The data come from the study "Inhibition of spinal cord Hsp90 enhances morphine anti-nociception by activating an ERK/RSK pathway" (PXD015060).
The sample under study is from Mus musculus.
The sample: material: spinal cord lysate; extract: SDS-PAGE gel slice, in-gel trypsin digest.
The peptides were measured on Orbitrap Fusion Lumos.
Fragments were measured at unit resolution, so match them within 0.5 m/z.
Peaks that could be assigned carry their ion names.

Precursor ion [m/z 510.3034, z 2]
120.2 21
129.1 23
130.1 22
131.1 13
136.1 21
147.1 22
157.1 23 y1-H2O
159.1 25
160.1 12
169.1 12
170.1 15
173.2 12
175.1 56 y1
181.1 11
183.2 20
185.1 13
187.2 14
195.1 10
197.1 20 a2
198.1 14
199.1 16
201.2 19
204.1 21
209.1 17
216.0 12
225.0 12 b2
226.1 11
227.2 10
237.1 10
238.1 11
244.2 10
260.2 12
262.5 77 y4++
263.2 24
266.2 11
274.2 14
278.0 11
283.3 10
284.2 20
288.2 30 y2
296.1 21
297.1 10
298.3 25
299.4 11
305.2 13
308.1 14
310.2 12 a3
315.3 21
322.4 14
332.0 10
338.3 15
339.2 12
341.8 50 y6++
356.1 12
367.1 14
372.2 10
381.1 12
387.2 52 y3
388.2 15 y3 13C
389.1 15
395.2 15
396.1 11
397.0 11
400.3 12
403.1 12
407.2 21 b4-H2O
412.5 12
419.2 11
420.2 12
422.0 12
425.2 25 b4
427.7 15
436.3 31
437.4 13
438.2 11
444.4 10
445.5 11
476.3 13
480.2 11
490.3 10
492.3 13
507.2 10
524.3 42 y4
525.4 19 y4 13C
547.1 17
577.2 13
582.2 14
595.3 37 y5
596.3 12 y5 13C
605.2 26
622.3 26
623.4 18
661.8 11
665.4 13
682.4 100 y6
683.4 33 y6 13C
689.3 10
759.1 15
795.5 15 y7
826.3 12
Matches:
  [Ammonia-loss]-QLISAHVLR (99%)
Mods: ammonia loss on the N-terminus
Theoretical neutral mass: 1018.5924 Da
Explained intensity: 36%
Cleavages seen: 7 of 8
Protein: E3 ubiquitin-protein ligase UBR4 (Ubr4, A2AN08)
Location: 1885-1893
Order not fixed by the main ion series: Q1-L2